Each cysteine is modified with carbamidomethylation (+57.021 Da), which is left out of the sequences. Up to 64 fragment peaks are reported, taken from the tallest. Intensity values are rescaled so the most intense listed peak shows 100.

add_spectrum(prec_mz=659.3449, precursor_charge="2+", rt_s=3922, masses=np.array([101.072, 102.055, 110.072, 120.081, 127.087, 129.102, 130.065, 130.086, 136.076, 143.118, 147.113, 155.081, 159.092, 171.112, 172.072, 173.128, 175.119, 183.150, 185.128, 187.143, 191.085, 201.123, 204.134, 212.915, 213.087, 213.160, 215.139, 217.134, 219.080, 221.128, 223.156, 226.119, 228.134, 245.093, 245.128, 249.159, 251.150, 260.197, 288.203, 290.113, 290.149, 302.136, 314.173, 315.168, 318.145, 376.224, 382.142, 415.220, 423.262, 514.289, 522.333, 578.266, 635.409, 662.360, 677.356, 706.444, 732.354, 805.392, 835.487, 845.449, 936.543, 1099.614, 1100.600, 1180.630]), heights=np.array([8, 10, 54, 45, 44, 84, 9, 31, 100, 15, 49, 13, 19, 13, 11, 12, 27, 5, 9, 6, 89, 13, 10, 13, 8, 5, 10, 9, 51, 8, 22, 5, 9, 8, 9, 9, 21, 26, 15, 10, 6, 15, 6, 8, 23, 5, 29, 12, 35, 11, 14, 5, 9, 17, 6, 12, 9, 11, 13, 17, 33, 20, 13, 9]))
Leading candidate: M(+15.99)AYTEALVYLK
Estimated confidence: 99%
Theoretical neutral mass: 1316.6686 Da
Mass error: +5.0 ppm
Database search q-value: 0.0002
Source protein: Asparagine--tRNA ligase, cytoplasmic (DPMN_115453, A0A9D4QSH3)
Residues: 400-410
Taxon: Dreissena polymorpha
Order not fixed by the main ion series: M1-A2
Assigned peaks: 147.113 -> y1 | 260.197 -> y2 | 423.262 -> y3 | 522.333 -> y4 | 635.409 -> y5 | 706.444 -> y6 | 835.487 -> y7 | 936.543 -> y8 | 1099.614 -> y9 | 219.080 -> b2 | 382.142 -> b3 | 129.102 -> y1-18 | 130.086 -> y1-17 | 155.081 -> b2-64 | 318.145 -> b3-64 | 732.354 -> b7-64 | 191.085 -> a2 | 185.128 -> AL internal | 213.160 -> LV internal | 302.136 -> TEA internal | 314.173 -> EAL internal | 376.224 -> LVY internal | 415.220 -> TEAL internal | 102.055 -> Imm-E | 136.076 -> Imm-Y

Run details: Sample organism: Dreissena polymorpha. Proteolysis was carried out with trypsin. The instrument used was Q Exactive.